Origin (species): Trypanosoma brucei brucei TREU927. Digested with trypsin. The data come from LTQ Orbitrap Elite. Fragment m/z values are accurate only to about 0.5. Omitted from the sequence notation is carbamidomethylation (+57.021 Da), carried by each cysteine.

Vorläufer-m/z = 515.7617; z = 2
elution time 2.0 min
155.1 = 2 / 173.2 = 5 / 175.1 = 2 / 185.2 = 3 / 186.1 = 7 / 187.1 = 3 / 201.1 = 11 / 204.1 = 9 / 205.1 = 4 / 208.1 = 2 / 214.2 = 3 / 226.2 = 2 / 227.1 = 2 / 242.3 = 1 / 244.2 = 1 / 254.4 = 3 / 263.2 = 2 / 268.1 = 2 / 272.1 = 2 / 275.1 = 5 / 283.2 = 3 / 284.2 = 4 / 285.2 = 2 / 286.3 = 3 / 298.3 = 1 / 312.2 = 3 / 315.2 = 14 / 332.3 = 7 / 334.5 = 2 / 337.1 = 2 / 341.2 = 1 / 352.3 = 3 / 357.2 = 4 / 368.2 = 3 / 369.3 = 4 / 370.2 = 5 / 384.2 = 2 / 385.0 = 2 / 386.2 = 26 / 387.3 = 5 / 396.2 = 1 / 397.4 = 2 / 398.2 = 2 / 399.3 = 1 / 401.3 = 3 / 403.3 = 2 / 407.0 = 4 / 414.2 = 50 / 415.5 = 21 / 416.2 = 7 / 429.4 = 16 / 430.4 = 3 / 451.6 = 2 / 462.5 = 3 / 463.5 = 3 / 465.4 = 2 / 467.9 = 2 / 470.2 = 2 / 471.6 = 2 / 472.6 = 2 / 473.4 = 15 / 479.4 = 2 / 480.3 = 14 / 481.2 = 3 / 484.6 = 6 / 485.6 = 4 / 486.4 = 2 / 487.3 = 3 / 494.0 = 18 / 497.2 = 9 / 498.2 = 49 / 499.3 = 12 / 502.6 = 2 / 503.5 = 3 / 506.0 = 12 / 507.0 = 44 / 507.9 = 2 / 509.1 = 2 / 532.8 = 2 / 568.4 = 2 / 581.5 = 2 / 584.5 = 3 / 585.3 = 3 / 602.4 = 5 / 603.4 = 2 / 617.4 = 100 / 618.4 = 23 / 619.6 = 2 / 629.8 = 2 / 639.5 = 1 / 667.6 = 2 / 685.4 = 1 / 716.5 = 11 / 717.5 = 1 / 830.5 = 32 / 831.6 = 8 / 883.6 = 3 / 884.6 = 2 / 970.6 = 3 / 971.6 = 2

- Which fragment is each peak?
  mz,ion
332.3,y4
429.4,y5
617.4,y7
716.5,y8
830.5,y9
480.3,y10++
201.1,b2
315.2,b3
414.2,b4
602.4,b6
497.2,b5-H2O
173.2,a2
386.2,a4
507.0,precursor-H2O++
430.4,y5 iso1
603.4,b6 iso1
618.4,y7 iso1
717.5,y8 iso1
831.6,y9 iso1

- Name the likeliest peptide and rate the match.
    AENVTSPGGAK	99%

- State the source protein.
  Mitochondrial RNA binding protein (Tb11.02.5770, Q384M8), residues 79 to 89.

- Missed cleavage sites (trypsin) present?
  Missed cleavages: none.

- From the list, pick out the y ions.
  y4, y5, y7, y8, y9 and y10.

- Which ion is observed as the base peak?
  The m/z 617.4 peak is y7, meaning the last 7 residues (TSPGGAK), charge 1+.